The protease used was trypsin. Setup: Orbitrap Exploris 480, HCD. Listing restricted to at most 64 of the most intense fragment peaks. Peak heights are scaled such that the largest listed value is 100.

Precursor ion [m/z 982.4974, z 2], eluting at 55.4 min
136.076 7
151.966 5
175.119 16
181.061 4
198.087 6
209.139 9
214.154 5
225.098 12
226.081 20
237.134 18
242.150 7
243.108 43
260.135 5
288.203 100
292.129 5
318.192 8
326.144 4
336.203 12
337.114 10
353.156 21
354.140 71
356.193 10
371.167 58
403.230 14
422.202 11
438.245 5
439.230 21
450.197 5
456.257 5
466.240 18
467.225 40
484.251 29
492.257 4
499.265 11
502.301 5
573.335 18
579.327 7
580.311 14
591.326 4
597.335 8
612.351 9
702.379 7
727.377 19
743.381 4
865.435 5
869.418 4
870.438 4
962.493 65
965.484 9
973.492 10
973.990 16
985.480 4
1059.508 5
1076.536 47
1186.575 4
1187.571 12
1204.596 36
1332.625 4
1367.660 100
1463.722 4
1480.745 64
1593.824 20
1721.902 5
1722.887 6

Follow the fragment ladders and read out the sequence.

Precursor at m/z 982.4974 and 2+, hence neutral mass 1962.980 Da.

The y ions, taken from the C-terminus, build up from water plus a proton (19.018):
y1 175.119: +156.101 = R
y2 288.203: +113.084 = L/I
y3 403.230: +115.027 = D
y4 502.301: +99.071 = V
y5 573.335: +71.034 = A
y6 702.379: +129.044 = E
y7 865.435: +163.056 = Y
y8 962.493: +97.058 = P
y9 1076.536: +114.043 = N
y10 1204.596: +128.060 = Q
y11 1367.660: +163.064 = Y
y12 1480.745: +113.085 = L/I
y13 1593.824: +113.079 = L/I
Gap from the last y ion to MH+: 370.16 = a gap that this step does not resolve

Starting from a proton (1.007), the b series reads from the N-terminus:
b2 243.108: +242.101 = tentatively N + Q, order unknown
b3 371.167: +128.059 = Q
b4 484.251: +113.084 = L/I
b5 597.335: +113.084 = L/I

From these steps alone: [gap 242.101]QLLYQNPYEAVDLR. Leu and Ile weigh the same, so both are written L.

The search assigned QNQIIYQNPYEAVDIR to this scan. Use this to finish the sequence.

QN weighs 242.102, for the gap of 242.101.
Its calculated mass is 1962.980 Da, and the precursor gives 1962.980.

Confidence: confident, 99%
Assigned peaks:
175.119	y1
288.203	y2
403.230	y3
502.301	y4
573.335	y5
702.379	y6
865.435	y7
962.493	y8
1076.536	y9
1204.596	y10
1367.660	y11
1480.745	y12
1593.824	y13
243.108	b2
371.167	b3
484.251	b4
597.335	b5
1059.508	y9-NH3
1186.575	y10-H2O
1187.571	y10-NH3
1463.722	y12-NH3
225.098	b2-H2O
226.081	b2-NH3
353.156	b3-H2O
354.140	b3-NH3
466.240	b4-H2O
467.225	b4-NH3
579.327	b5-H2O
580.311	b5-NH3
870.438	b7-H2O
985.480	b8-NH3
456.257	a4
973.492	parent-H2O++
973.990	parent-NH3++
214.154	int(QI-CO)
242.150	int(QI)
292.129	int(YQ)
356.193	int(NQI)
136.076	immonium Y